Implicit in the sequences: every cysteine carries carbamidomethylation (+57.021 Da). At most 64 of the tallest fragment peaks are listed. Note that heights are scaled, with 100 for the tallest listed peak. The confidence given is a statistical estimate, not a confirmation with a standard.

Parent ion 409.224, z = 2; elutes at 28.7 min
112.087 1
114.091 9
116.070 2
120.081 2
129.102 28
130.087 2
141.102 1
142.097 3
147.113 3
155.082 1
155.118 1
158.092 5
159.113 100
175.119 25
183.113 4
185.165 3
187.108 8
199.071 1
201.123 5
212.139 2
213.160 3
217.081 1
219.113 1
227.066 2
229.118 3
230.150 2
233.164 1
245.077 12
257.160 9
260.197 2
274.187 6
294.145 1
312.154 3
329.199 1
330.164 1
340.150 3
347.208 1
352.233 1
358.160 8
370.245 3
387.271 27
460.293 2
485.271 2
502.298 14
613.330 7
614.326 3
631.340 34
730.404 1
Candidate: SVEDLVR [99%]
Mods: none
Chemical formula: C34H60N10O13
Calculated mass: 816.4341 Da
Peak labels: 112.087 -> R-NH3 immonium; 158.092 -> y1-NH3; 159.113 -> a2; 175.119 -> y1; 185.165 -> int. LV-CO; 187.108 -> b2; 201.123 -> int. VE-CO; 213.160 -> int. LV; 217.081 -> int. ED-CO; 227.066 -> int. ED-H2O; 229.118 -> int. VE; 245.077 -> int. ED; 257.160 -> y2-NH3; 274.187 -> y2; 340.150 -> int. EDL-H2O; 358.160 -> int. EDL; 370.245 -> y3-NH3; 387.271 -> y3; 485.271 -> y4-NH3; 502.298 -> y4; 613.330 -> y5-H2O; 631.340 -> y5; 730.404 -> y6

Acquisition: Conditions of this sample: run type: standard. Ions fragmented via HCD. Sample: chemically synthesised peptides.